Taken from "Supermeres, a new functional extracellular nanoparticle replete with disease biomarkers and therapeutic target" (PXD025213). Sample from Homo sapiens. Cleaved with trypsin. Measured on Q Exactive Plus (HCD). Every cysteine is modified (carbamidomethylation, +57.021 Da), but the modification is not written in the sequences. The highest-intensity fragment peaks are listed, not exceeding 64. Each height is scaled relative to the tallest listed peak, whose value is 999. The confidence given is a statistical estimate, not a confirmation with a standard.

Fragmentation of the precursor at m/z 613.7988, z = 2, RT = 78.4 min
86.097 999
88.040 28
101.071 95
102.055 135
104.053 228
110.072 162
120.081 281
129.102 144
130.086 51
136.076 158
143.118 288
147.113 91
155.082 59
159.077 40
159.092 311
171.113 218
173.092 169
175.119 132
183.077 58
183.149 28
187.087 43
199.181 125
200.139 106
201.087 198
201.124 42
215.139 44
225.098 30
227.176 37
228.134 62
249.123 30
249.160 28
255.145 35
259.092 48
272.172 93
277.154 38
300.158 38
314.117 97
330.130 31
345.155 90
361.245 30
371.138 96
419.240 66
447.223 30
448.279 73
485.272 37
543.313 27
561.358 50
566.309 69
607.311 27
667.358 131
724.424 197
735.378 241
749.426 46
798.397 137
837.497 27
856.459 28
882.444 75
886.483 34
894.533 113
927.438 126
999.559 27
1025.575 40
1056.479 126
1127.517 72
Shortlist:
- VAEEMTFFPR - 99%
Modifications: none
Theoretical neutral mass: 1225.5801 Da
Cleavages seen: 9 of 9
Source protein: Torsin-1B (TOR1B, O14657)
Neutral mass: 1225.583 Da
Residues the ladder does not order: none
Matched peaks:
86.097 999 unassigned
88.040 28 unassigned
101.071 95 unassigned
102.055 135 imm E
104.053 228 imm M
110.072 162 unassigned
120.081 281 imm F
129.102 144 unassigned
130.086 51 unassigned
136.076 158 unassigned
143.118 288 a2
147.113 91 unassigned
155.082 59 unassigned
159.077 40 unassigned
159.092 311 unassigned
171.113 218 b2
173.092 169 unassigned
175.119 132 y1
183.077 58 unassigned
183.149 28 unassigned
187.087 43 unassigned
199.181 125 unassigned
200.139 106 unassigned
201.087 198 unassigned
201.124 42 unassigned
215.139 44 unassigned
225.098 30 unassigned
227.176 37 unassigned
228.134 62 unassigned
249.123 30 unassigned
249.160 28 unassigned
255.145 35 y2-NH3
259.092 48 unassigned
272.172 93 y2
277.154 38 unassigned
300.158 38 b3
314.117 97 unassigned
330.130 31 int. AEE
345.155 90 unassigned
361.245 30 unassigned
371.138 96 unassigned
419.240 66 y3
447.223 30 unassigned
448.279 73 unassigned
485.272 37 unassigned
543.313 27 unassigned
561.358 50 unassigned
566.309 69 y4
607.311 27 unassigned
667.358 131 y5
724.424 197 unassigned
735.378 241 unassigned
749.426 46 unassigned
798.397 137 y6
837.497 27 unassigned
856.459 28 unassigned
882.444 75 unassigned
886.483 34 unassigned
894.533 113 unassigned
927.438 126 y7
999.559 27 unassigned
1025.575 40 unassigned
1056.479 126 y8
1127.517 72 y9